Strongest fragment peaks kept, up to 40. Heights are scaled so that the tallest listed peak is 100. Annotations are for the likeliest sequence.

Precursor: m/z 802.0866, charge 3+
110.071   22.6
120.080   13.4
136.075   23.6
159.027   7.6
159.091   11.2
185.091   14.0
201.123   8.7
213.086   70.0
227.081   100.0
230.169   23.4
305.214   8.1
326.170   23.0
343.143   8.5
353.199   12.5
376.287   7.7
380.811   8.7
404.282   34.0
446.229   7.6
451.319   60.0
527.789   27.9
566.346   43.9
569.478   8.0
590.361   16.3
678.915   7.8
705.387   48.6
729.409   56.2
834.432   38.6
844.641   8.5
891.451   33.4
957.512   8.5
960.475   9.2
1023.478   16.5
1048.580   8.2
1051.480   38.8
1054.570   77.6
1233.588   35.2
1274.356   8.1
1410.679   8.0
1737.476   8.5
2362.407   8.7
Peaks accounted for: 451.32 y1, 566.35 y2, 729.41 y3, 957.51 y5, 1054.57 y6, 527.79 y6++, 404.28 b1, 590.36 b2, 705.39 b3, 834.43 b4, 891.45 b5, 1051.48 b6, 1233.59 b8-H2O, 376.29 a1, 185.09 int. PD-CO, 201.12 int. LS, 213.09 int. PD, 326.17 int. PDI, 136.08 imm Y, 159.09 imm W, 305.21 intact tag
Candidate: (tmtpro)-VWDEGC(cam)LSVPDIYDK(tmtpro)
Estimated confidence: 0.99
Matched intensity: 70%
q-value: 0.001
Neutral mass: 2403.238 Da
Order taken from the database: L7-V9, D11-I12

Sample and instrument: Peptides were produced with trypsin as the protease. Mass spectrometer: Orbitrap Exploris 480. These are deconvoluted peaks, so an ion of higher charge, the precursor included, can appear at its 1+ m/z.